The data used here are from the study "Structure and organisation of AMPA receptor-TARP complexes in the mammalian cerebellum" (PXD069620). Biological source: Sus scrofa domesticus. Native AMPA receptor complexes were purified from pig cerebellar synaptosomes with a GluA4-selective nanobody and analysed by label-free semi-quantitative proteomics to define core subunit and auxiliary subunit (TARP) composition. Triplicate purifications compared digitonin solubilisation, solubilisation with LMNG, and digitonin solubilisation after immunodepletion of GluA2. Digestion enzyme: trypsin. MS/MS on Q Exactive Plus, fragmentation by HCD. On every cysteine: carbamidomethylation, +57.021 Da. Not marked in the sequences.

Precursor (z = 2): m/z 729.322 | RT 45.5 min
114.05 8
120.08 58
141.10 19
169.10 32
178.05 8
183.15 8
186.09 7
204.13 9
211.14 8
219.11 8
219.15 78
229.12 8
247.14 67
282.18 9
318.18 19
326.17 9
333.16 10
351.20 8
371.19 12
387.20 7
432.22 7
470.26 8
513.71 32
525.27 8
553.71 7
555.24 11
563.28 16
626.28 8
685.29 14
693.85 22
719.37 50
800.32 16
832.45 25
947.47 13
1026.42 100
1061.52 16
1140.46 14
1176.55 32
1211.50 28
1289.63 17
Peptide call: VFANPEDCSSFGK (secure)
Mods: only the fixed ones
Elemental formula: C63H92N16O22S
Bonds covered: 8 of 12
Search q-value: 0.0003
Protein's organism: Sus scrofa
Neutral mass: 1456.629 Da
Order not fixed by the main ion series: V1-F2, P5-E6, G12-K13
Peak identities: y9 at 1026.42; a2 at 219.15; b2 at 247.14; imm F at 120.08; y9 2+ at 513.71; y11 at 1211.50; b3 at 318.18; y7 at 800.32; y6 at 685.29; y10 at 1140.46; int FAN at 333.16; y2 at 204.13; y5 at 525.27; y3 at 351.20; int FA at 219.11; int AN at 186.09; b4 at 432.22
Probable co-eluting peptide: APLDNDIGVSEATR (2+), giving b2 at 169.10; b3 at 282.18; y5 at 563.28; b6 at 626.28; y7 at 719.37; y8 at 832.45; y9 at 947.47; y10 at 1061.52; y11 at 1176.55; y12 at 1289.63